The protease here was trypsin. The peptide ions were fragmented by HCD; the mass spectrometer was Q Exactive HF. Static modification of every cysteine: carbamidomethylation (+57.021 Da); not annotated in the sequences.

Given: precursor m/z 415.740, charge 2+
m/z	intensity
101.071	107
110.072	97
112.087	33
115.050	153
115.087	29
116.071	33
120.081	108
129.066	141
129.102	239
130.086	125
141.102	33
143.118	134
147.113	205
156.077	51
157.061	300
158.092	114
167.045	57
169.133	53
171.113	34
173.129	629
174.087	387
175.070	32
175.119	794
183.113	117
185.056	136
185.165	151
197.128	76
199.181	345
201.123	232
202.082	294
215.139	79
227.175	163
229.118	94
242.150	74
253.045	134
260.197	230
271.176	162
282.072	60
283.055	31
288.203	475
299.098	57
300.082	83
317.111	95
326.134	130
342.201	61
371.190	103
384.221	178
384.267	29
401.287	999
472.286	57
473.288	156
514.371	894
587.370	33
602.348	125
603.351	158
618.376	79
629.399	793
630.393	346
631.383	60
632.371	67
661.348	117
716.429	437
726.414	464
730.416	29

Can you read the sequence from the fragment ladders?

A neutral mass of 829.465 Da follows from the precursor at m/z 415.740 with charge 2+.

Stepping through the y ions from the C-terminus, beginning from water plus a proton (19.018):
y1 175.119: +156.101 = R
y2 288.203: +113.084 = L/I
y3 401.287: +113.084 = L/I
y4 514.371: +113.084 = L/I
y5 629.399: +115.028 = D
y6 716.429: +87.030 = S
How far from the last y ion to MH+? 114.04 = N

b series | from N-terminus | start H+ (1.007):
b2 202.082: +201.075 = a gap (could be N + S, in either order)
b3 317.111: +115.029 = D

Calculated mass 829.466 Da; matched peptide NSDILIR. The masses do not tell L from I, so that choice is not read from the ladders.

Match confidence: 99%
Peak labels:
y1 +R 175.119
y2 +I 288.203
y3 +L 401.287
y4 +I 514.371
y5 +D 629.399
y6 +S 716.429
b2 +NS 202.082
b3 +D 317.111
y1-NH3 158.092
y2-NH3 271.176
b2-NH3 185.056
b3-H2O 299.098
b3-NH3 300.082
a2 174.087
int(IL-CO) 199.181
int(DI-CO) 201.123
int(IL) 227.175
int(DI) 229.118
int(DIL) 342.201
immonium R-NH3 112.087